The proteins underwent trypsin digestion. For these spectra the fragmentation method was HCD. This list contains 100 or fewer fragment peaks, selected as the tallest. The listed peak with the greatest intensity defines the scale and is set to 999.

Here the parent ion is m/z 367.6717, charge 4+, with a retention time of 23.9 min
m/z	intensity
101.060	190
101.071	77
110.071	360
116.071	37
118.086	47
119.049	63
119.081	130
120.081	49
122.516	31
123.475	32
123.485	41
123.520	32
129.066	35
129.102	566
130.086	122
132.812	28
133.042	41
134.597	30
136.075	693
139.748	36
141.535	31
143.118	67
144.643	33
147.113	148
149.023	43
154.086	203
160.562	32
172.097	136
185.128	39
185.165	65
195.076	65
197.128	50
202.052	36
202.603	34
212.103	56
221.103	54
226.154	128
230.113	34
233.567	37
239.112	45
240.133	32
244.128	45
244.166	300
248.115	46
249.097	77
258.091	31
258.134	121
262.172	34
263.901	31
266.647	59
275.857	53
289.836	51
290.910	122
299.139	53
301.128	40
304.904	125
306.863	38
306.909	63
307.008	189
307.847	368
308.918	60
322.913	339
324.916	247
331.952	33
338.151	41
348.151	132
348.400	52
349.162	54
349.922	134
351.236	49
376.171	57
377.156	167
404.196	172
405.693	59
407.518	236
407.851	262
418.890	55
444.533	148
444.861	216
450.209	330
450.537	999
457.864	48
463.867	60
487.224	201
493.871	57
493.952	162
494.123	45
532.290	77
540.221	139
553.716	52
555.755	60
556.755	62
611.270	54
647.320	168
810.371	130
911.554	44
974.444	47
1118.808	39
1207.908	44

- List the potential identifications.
  TQQHYYDKC[Carbamidomethyl]PK (prob. 0.99)

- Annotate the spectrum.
  m/z 101.07: imm. Q
m/z 110.07: imm. H
m/z 129.10: y(1)-H2O
m/z 130.09: y(1)-NH3
m/z 133.04: imm. C(cam)
m/z 136.08: imm. Y
m/z 147.11: y(1)
m/z 202.60: y(3)++
m/z 212.10: b(2)-H2O
m/z 226.15: y(2)-H2O
m/z 230.11: b(2)
m/z 239.11: b(4)-H2O++
m/z 244.17: y(2)
m/z 248.12: b(4)++
m/z 258.13: y(4)-NH3++
m/z 266.65: y(4)++
m/z 404.20: y(3)
m/z 405.69: y(6)++
m/z 487.22: y(7)++
m/z 532.29: y(4)
m/z 555.76: y(8)++
m/z 611.27: y(9)-NH3++
m/z 647.32: y(5)
m/z 810.37: y(6)

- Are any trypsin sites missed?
  Count: 1. Location: after K8.

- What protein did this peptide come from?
  Glycogen phosphorylase, liver form (PYGL, P06737), residues 71 to 81.

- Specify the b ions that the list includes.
  b2 and b4.